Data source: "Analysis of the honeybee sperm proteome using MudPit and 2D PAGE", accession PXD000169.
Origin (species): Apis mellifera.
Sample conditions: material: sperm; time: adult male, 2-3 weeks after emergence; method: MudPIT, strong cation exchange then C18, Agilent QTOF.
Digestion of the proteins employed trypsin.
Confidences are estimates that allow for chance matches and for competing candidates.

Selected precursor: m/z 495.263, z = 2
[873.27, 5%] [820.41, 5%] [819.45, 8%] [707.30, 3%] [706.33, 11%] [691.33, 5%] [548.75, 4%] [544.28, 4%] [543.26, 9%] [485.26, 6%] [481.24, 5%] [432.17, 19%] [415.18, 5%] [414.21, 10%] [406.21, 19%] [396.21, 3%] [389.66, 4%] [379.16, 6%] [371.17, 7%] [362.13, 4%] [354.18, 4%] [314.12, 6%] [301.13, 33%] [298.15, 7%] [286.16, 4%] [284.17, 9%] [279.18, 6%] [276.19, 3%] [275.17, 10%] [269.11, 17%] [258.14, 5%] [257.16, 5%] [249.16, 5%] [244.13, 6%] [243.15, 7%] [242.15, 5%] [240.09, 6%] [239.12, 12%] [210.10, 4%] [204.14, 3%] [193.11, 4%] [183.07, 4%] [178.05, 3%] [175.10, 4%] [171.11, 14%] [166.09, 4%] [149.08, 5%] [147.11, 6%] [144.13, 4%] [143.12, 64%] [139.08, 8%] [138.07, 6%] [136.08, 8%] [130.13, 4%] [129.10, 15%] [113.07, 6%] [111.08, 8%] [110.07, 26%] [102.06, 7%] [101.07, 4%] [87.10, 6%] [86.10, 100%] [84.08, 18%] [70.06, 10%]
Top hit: GLLYHMQK [fairly high, 95%]
Source protein: Mitochondrial pyruvate carrier (724499, A0A7M7FY29)
Organism: Apis mellifera
Precursor neutral mass: 988.511 Da
Peak assignments: 86.10 = imm(L/I), 143.12 = a2, 301.13 = int YH, 110.07 = imm(H), 432.17 = int YHM, 406.21 = y3, 84.08 = imm(K-NH3), 269.11 = int HM, 129.10 = y1-H2O, 171.11 = b2, 706.33 = y5, 414.21 = int LYH, 275.17 = y2, 136.08 = imm(Y), 147.11 = y1, 258.14 = y2-NH3, 257.16 = y2-H2O, 101.07 = imm(Q)